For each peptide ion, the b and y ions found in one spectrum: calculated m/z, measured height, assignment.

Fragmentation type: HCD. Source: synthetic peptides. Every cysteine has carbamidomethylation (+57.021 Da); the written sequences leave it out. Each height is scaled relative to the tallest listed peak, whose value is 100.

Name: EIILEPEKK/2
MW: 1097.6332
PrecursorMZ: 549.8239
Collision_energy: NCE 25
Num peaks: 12
147.113 44 y(1)+
243.134 100 b(2)+
275.208 43 y(2)+
356.218 39 b(3)+
428.761 71 y(7)++
469.302 12 b(4)+
485.303 12 y(8)++
501.303 70 y(4)+
598.345 22 b(5)+
630.346 58 y(5)+
743.430 85 y(6)+
856.514 88 y(7)+

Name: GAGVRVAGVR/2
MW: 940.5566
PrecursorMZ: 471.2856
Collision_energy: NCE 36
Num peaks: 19
129.066 21 b(2)+
175.119 100 y(1)+
186.087 22 b(3)+
274.187 1 y(2)+
285.156 9 b(4)+
329.211 4 y(6)++
331.209 17 y(3)+
334.696 4 b(8)++
378.746 2 y(7)++
384.230 2 b(9)++
402.246 44 y(4)+
407.256 6 y(8)++
441.257 14 b(5)+
442.775 4 y(9)++
501.314 61 y(5)+
540.325 7 b(6)+
611.362 13 b(7)+
668.384 71 b(8)+
767.452 34 b(9)+

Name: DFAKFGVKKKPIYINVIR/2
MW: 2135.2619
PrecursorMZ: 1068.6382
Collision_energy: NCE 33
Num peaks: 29
175.119 21 y(1)+
263.103 20 b(2)+
288.203 3 y(2)+
334.140 11 b(3)+
462.235 7 b(4)+
501.314 6 y(4)+
609.303 18 b(5)+
614.398 3 y(5)+
666.325 13 b(6)+
686.445 3 y(11)++
764.490 5 y(13)++
765.393 18 b(7)+
777.462 5 y(6)+
838.025 21 y(14)++
875.506 4 b(15)++
890.546 3 y(7)+
893.488 8 b(8)+
902.072 19 y(15)++
925.040 5 b(16)++
937.591 6 y(16)++
987.599 100 y(8)+
1011.125 23 y(17)++
1021.583 19 b(9)+
1115.693 45 y(9)+
1149.678 15 b(10)+
1243.788 36 y(10)+
1371.883 28 y(11)+
1470.952 5 y(12)+
1527.973 13 y(13)+

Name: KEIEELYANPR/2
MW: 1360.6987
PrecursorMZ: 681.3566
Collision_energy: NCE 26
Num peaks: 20
175.119 1 y(1)+
258.145 16 b(2)+
272.172 23 y(2)+
371.229 31 b(3)+
386.215 17 y(3)+
457.252 34 y(4)+
500.271 17 b(4)+
552.788 1 y(9)++
617.309 1 y(10)++
620.315 68 y(5)+
629.314 19 b(5)+
733.399 54 y(6)+
742.398 24 b(6)+
862.442 56 y(7)+
905.461 15 b(7)+
976.499 11 b(8)+
991.484 75 y(8)+
1090.542 13 b(9)+
1104.568 100 y(9)+
1233.611 70 y(10)+

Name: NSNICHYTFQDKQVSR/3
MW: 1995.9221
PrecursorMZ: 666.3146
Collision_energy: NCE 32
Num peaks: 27
175.119 20 y(1)+
202.082 63 b(2)+
262.151 16 y(2)+
309.190 11 y(5)++
316.125 23 b(3)+
361.219 20 y(3)+
366.704 5 y(6)++
429.209 12 b(4)+
489.278 40 y(4)+
504.267 17 y(8)++
554.791 10 y(9)++
589.240 4 b(5)+
617.373 35 y(5)+
636.323 25 y(10)++
704.852 59 y(11)++
726.299 6 b(6)+
732.400 42 y(6)+
784.867 100 y(12)++
841.409 41 y(13)++
860.458 24 y(7)+
898.431 43 y(14)++
941.947 20 y(15)++
990.410 4 b(8)+
1007.527 20 y(8)+
1108.575 29 y(9)+
1271.638 20 y(10)+
1380.564 5 b(11)+